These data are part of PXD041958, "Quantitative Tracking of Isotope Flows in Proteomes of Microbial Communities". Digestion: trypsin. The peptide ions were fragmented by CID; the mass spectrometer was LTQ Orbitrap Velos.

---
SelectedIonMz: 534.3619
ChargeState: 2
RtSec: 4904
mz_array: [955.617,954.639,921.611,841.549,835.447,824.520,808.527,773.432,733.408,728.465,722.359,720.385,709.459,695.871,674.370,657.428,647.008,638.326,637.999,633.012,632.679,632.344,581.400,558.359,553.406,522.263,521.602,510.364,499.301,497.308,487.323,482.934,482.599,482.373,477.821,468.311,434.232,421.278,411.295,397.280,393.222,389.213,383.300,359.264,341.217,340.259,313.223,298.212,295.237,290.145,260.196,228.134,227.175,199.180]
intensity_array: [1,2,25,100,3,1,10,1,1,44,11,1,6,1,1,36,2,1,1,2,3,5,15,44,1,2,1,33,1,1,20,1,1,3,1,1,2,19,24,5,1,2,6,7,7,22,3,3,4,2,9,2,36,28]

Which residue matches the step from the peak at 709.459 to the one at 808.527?
They sit 99.068 apart, and that matches valine (V) (residue mass 99.068).

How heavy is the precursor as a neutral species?
It comes to 1066.709 Da, via (m/z − 1.00728) × 2.

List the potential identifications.
ILLAVAQVLK
Confidence: 99%

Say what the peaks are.
199.180 = a2 | 227.175 = b2 | 228.134 = internal QV | 260.196 = y2 | 298.212 = internal LLA | 340.259 = b3 | 341.217 = internal QVL | 359.264 = y3 | 383.300 = a4 | 397.280 = internal LLAV | 411.295 = b4 | 421.278 = y8^2 | 477.821 = y9^2 | 487.323 = y4 | 510.364 = b5 | 553.406 = a6 | 558.359 = y5 | 581.400 = b6 | 657.428 = y6 | 709.459 = b7 | 728.465 = y7 | 808.527 = b8 | 824.520 = y8-NH3 | 841.549 = y8 | 921.611 = b9 | 954.639 = y9